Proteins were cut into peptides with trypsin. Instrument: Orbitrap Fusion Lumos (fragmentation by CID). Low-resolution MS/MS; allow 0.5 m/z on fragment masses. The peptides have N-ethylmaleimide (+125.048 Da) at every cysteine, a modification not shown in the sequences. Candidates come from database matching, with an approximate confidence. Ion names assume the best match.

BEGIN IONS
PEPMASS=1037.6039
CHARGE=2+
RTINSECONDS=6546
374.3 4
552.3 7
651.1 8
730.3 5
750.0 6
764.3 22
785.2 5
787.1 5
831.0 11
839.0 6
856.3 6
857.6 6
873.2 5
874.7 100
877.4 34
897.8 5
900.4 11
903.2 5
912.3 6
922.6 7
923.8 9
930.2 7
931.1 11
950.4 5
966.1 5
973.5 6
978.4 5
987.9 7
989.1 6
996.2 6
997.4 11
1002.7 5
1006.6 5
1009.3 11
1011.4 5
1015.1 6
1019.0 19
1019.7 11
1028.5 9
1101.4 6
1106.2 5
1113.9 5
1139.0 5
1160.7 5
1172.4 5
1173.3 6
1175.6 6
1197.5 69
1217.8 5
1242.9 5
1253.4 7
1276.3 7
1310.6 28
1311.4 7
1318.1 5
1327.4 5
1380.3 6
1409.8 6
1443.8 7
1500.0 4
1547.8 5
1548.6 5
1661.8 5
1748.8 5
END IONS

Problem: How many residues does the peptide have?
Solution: Number of residues: 19.

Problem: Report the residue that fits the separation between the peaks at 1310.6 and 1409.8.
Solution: The peaks are 99.2 apart, matching valine (V) with residue mass 99.1.

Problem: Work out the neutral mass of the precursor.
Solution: With 1.00728 as the proton mass, (m/z − 1.00728) × 2 = 2073.193 Da.

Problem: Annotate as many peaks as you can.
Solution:
ion	m/z
y3 +QAR	374.3
y7	730.3
y11	1197.5
y12 +L	1310.6
y13 +V	1409.8
y16 +PEL	1748.8
y16 2+	874.7
y18 2+ +II	987.9
b5	552.3
b7 +LV	764.3
b8 +L	877.4
b13	1443.8
parent-H2O 2+	1028.5

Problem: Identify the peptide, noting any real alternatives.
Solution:
1. VIIPELVLPNQQVASVQAR	0.99

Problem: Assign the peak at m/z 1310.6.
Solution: m/z 1310.6 represents y12, namely the last 12 residues (LPNQQVASVQAR), charge 1+.